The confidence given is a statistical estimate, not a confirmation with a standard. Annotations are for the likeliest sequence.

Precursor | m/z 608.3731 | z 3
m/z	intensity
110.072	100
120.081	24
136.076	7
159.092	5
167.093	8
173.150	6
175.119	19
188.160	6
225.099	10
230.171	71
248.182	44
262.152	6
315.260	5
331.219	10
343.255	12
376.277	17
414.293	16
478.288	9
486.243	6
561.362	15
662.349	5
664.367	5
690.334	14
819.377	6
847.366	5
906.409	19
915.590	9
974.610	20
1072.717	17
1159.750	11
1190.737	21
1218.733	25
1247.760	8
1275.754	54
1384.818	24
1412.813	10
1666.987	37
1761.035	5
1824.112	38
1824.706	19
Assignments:
y1 +K[TMT6plex] 376.277
y5 1072.717
y6 +S 1159.750
b1 +[TMT6plex]-T 331.219
b2 +F 478.288
b3 +W 664.367
F immonium 120.081
W immonium 159.092
cleaved tag 230.171
Likeliest peptide: [TMT6plex]-TFWSPELK[TMT6plex]K[TMT6plex]
Reliability: fairly confident, 90%
Molecular formula: C79[13C]12H142N15[15N]3O20; Mass error: +0.7 ppm; Explained intensity: 23%; Bond coverage: 5 of 8; Measured neutral mass: 1822.097 Da; Order not shown by the fragments: P5-K8

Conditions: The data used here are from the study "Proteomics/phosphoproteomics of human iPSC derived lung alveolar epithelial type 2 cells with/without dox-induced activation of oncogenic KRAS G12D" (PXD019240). Organism of origin: Homo sapiens. Recorded for this sample: strain: iPSC line with NKX2-1 GFP and SFTPC tdTomato reporters; material: iPSC-derived alveolar epithelial type 2 cells; genotype: doxycycline-inducible KRAS G12D in AAVS1; extract: whole proteome; tmt mix: doxycycline vs vehicle. Cleaved with trypsin. Analysis was carried out on Q Exactive HF-X. Charge deconvolution was applied to those fragments whose charge was readable.